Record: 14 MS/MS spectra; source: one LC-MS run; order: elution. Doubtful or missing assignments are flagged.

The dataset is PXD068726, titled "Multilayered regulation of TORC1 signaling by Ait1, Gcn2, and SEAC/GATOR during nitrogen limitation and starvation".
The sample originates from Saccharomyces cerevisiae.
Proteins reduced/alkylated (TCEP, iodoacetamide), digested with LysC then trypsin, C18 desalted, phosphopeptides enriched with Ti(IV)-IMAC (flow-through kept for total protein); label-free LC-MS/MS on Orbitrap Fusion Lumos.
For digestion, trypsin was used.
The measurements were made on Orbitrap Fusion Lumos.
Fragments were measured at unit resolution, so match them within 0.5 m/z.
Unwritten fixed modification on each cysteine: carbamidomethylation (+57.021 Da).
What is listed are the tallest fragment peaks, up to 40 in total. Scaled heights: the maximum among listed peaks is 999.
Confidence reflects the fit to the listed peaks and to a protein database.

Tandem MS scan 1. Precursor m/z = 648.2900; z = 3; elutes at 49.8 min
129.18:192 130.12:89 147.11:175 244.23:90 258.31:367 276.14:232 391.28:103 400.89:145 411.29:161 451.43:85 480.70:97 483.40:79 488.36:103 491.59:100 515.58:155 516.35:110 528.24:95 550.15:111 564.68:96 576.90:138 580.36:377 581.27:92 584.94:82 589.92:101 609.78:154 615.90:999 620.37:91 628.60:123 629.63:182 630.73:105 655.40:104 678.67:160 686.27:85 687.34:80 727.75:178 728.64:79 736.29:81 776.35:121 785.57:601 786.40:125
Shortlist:
- RS(ph)RDSESTEEPVVDEK - 80%
- RSRDSES(ph)TEEPVVDEK - 15%
The site of the modification is ambiguous.
Assignments under the best match: y1 = 147.11; y2 = 276.14; y3 = 391.28; y6 = 686.27; b9^2 = 564.68; b10^2 = 629.63; b7-H3PO4^2 = 400.89; b8-H3PO4^2 = 451.43; b10-H3PO4^2 = 580.36; b10-H2O^2 = 620.37; b14-H3PO4^2 = 785.57; a1 or y1-H2O = 129.18; b12^2 or b13-H3PO4^2 = 727.75; prec-H3PO4^3 = 615.90

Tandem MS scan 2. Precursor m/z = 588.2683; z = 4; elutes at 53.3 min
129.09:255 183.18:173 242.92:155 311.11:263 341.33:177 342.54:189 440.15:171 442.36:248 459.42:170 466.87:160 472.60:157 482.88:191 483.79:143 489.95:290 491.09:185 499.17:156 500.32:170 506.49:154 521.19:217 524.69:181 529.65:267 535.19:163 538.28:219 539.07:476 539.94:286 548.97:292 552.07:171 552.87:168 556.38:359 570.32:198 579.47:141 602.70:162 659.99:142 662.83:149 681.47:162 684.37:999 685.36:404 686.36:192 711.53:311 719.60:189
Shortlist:
- QAQELEKNES(ph)SDNIGANTGHK - 45%
- QAQELEKNESS(ph)DNIGANTGHK - 40%
The site of the modification is ambiguous.
Assignments under the best match: y3 = 341.33; y4 = 442.36; y5 = 556.38; y7 = 684.37; b5 = 570.32; b11^2 = 662.83; b2-NH3 = 183.18; b12-H2O^2 = 711.53; y7 13C = 685.36

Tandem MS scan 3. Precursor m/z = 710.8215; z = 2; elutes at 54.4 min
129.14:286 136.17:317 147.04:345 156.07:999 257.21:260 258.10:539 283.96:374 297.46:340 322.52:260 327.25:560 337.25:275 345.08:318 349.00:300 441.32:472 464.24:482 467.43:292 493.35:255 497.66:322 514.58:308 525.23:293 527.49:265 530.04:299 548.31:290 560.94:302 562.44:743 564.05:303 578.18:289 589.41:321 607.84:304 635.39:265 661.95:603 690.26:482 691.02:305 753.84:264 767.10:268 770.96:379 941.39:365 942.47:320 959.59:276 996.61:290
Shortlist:
- RTS(ph)PIDNVSNTH - 85%
Theoretical neutral mass: 1419.6144 Da | Explained intensity: 26% | Stretches of unproven order: R1-T2, P4-I5, D6-N10
Assignments: y1 = 156.07; y2 = 257.21; y9 = 996.61; b2 = 258.10; b5 = 635.39; b3-H3PO4 = 327.25; a1 = 129.14; prec-H3PO4^2 = 661.95

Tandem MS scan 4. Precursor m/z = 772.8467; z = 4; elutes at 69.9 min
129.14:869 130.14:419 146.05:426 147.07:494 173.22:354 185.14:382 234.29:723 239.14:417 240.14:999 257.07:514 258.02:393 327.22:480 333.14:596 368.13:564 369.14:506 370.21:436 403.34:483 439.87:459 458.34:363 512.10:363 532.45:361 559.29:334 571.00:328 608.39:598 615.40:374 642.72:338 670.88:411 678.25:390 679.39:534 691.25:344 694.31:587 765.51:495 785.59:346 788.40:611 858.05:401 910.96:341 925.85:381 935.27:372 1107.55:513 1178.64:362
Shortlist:
- QQQQQNDYNQNRGEHIDWQDDDVSK - 90%
Theoretical neutral mass: 3087.3303 Da | Explained intensity: 21% | Stretches of unproven order: Q3-E14, D17-Q19, V23-S24
Assignments: y1 = 147.07; y3 = 333.14; y6 = 678.25; y9 = 1107.55; y11^2 = 679.39; b2 = 257.07; b15^2 = 935.27; b3-NH3 = 368.13

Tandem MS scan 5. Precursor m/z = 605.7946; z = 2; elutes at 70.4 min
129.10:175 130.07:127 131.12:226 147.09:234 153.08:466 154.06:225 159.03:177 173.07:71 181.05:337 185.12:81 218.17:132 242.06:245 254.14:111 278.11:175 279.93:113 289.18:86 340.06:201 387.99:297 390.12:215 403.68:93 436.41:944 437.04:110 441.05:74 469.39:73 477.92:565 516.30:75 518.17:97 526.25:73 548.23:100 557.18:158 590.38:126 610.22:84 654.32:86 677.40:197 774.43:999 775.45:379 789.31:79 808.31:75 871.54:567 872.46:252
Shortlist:
- SAT(ph)PPSSITAAK - 95%
Theoretical neutral mass: 1209.5642 Da | Explained intensity: 71% | Stretches of unproven order: S1-A2, S7-I8
Assignments: y1 = 147.09; y2 = 218.17; y3 = 289.18; y4 = 390.12; y6 = 590.38; y7 = 677.40; y8 = 774.43; y8^2 = 387.99; y9 = 871.54; y9^2 = 436.41; b2 = 159.03; b3 = 340.06; b4 = 437.04; y1-H2O = 129.10; y10-H3PO4^2 = 477.92; b3-H3PO4 = 242.06; b5-H2O = 516.30; b7-H3PO4 = 610.22; a2 = 131.12; y8 13C = 775.45; y9 13C = 872.46

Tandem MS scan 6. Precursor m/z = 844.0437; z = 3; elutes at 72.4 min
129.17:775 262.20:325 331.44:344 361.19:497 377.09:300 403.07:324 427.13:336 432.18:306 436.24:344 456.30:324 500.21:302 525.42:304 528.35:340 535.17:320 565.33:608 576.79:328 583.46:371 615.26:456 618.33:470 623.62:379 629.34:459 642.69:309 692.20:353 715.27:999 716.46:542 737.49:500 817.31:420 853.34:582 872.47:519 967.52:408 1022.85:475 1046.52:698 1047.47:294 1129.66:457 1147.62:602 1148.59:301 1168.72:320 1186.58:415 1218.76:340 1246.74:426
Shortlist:
- RIEETSTNDTVEGESS(ph)PDAAVSR - 80%
- RIEETSTNDTVEGES(ph)SPDAAVSR - 15%
The site of the modification is ambiguous.
Assignments under the best match: y2 = 262.20; y3 = 361.19; y4 = 432.18; y6 = 618.33; y7 = 715.27; y12^2 = 642.69; y13^2 = 692.20; b4 = 528.35; b5 = 629.34; b7 = 817.31; b9 = 1046.52; b10 = 1147.62; b11 = 1246.74; b11^2 = 623.62; a1 = 129.17; b9 13C = 1047.47; b10 13C = 1148.59

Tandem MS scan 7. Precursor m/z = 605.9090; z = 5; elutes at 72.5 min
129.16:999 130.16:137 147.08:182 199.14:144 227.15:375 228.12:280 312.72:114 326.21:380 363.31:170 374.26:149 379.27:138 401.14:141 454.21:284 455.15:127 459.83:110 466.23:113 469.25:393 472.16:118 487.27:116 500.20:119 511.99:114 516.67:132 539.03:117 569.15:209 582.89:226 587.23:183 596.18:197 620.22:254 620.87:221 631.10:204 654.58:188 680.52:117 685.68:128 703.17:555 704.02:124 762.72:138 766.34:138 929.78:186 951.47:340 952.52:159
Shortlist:
- S(ph)DSEVNQEAKPEVKPEVKPETHINLK - 65%
- SDS(ph)EVNQEAKPEVKPEVKPETHINLK - 30%
The site of the modification is ambiguous.
Assignments under the best match: y1 = 147.08; y3 = 374.26; y4 = 487.27; y5^2 = 312.72; y6^2 = 363.31; y8 = 951.47; y11^2 = 654.58; y12^2 = 703.17; y16^2 = 929.78; y16^3 = 620.22; y1-H2O = 129.16; y4-H2O = 469.25; b4-H3PO4 = 401.14; b5-H3PO4 = 500.20; y8 13C = 952.52

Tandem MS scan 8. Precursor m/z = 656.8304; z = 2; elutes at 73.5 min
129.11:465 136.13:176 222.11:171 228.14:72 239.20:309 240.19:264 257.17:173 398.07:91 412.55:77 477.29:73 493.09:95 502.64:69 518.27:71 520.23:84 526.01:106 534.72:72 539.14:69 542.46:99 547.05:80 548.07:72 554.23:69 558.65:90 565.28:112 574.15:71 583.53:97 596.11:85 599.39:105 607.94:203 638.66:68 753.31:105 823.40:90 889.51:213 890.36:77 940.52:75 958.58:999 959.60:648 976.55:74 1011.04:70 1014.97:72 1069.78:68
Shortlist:
- KQPS(ph)LNNIYR - 90%
Theoretical neutral mass: 1311.6337 Da | Explained intensity: 34% | Stretches of unproven order: K1-Q2, P3-N6, N7-R10
Assignments: y4 = 565.28; b2 = 257.17; y8-H3PO4 = 958.58; b2-H2O = 239.20; a4 = 493.09; prec-H3PO4^2 = 607.94; imm(Y) = 136.13

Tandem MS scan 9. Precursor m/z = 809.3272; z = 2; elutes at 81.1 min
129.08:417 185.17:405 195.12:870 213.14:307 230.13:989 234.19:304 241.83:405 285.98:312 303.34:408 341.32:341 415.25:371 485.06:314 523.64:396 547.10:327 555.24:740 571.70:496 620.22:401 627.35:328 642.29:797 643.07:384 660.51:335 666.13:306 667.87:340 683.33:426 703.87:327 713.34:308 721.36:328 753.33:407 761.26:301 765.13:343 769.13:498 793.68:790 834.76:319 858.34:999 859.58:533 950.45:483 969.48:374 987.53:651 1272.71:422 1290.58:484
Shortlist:
- TQS(ph)SFESESSSFSK - 55%
- TQSS(ph)FESESSSFSK - 30%
The site of the modification is ambiguous.
Assignments under the best match: y2 = 234.19; y5 = 555.24; y6 = 642.29; y8 = 858.34; y9 = 987.53; b2 = 230.13; y1-H2O = 129.08; y12-H3PO4 = 1290.58

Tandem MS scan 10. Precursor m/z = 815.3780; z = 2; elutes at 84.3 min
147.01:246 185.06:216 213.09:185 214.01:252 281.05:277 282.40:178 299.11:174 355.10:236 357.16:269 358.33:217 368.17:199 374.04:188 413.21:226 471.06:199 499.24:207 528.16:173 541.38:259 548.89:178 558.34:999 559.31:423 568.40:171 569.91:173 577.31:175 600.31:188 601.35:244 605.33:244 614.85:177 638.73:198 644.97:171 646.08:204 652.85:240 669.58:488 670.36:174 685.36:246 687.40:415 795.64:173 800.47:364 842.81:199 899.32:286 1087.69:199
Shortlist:
- SGS(ph)SGSSTVIEPSNIK - 30%
- SGSS(ph)GSSTVIEPSNIK - 25%
- S(ph)GSSGSSTVIEPSNIK - 20%
- SGSSGS(ph)STVIEPSNIK - 15%
The site of the modification is ambiguous.
Assignments under the best match: y1 = 147.01; y5 = 558.34; y6 = 687.40; y7 = 800.47; y10 = 1087.69; y3-NH3 = 357.16; y5-NH3 = 541.38; b3-H3PO4 = 214.01; y5 13C = 559.31

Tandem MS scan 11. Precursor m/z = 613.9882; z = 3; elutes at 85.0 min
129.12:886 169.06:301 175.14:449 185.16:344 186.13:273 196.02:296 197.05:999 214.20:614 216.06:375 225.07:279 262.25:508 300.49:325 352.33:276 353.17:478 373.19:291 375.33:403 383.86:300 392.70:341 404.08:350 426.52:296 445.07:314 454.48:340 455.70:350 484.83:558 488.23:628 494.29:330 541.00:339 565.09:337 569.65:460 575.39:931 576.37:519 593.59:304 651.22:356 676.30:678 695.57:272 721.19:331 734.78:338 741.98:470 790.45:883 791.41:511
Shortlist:
- QLQGKNS(ph)LTNTSILSR - 70%
- QLQGKNSLT(ph)NTSILSR - 30%
The site of the modification is ambiguous.
Assignments under the best match: y1 = 175.14; y2 = 262.25; y3 = 375.33; y4 = 488.23; y5 = 575.39; y6 = 676.30; y7 = 790.45; b2-NH3 = 225.07; b3-H2O = 352.33; b8-H3PO4^2 = 426.52; a2 = 214.20; y7 13C = 791.41

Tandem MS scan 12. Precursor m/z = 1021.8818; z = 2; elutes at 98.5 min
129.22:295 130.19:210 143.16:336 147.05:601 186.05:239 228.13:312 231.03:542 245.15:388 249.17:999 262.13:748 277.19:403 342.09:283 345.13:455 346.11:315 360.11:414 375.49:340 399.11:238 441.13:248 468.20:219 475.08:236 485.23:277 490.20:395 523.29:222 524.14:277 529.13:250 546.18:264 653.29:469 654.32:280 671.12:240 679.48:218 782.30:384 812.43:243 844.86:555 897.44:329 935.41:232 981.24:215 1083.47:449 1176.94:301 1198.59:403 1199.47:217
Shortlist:
- EFTGS(ph)QDDGEDEYDLDK - 65%
- EFT(ph)GSQDDGEDEYDLDK - 35%
The site of the modification is ambiguous.
Assignments under the best match: y1 = 147.05; y2 = 262.13; y4 = 490.20; y5 = 653.29; y6 = 782.30; y7 = 897.44; y9 = 1083.47; y10 = 1198.59; b2 = 277.19; b3-H2O = 360.11; a2 = 249.17; y10 13C = 1199.47

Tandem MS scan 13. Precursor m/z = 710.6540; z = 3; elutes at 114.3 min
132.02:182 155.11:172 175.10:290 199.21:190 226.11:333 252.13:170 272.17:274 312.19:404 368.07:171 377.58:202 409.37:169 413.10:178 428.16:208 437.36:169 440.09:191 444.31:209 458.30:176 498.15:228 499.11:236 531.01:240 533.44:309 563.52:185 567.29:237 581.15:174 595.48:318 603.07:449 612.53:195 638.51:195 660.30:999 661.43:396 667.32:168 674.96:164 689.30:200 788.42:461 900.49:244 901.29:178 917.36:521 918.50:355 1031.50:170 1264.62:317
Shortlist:
- NQS(ph)VEDLSFLEQGYQHR - 95%
Theoretical neutral mass: 2128.9215 Da | Explained intensity: 44% | Stretches of unproven order: N1-D6, S8-L10, G13-Y14
Assignments: y1 = 175.10; y2 = 312.19; y3 = 440.09; y5 = 660.30; y6 = 788.42; y7 = 917.36; y10 = 1264.62; y11^2 = 689.30; b2-NH3 = 226.11; b8-H3PO4^2 = 428.16; y5 13C = 661.43; y7 13C = 918.50

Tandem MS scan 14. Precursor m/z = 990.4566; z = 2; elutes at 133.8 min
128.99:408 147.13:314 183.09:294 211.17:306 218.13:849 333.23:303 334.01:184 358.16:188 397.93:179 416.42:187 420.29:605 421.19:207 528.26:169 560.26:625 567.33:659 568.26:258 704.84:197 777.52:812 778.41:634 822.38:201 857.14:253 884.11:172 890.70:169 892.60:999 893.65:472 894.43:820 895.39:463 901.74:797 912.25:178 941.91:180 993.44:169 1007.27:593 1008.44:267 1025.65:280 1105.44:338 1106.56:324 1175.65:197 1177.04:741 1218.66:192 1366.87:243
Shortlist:
- VNS(ph)RGS(ph)LTDIPIFSDAK - 75%
- VNS(ph)RGSLT(ph)DIPIFSDAK - 15%
- VNSRGS(ph)LT(ph)DIPIFSDAK - 10%
The site of the modification is ambiguous.
Assignments under the best match: y1 = 147.13; y2 = 218.13; y3 = 333.23; y4 = 420.29; y5 = 567.33; y7 = 777.52; y8 = 890.70; y15^2 = 884.11; prec-H3PO4^2 = 941.91; y4 13C = 421.19; y5 13C = 568.26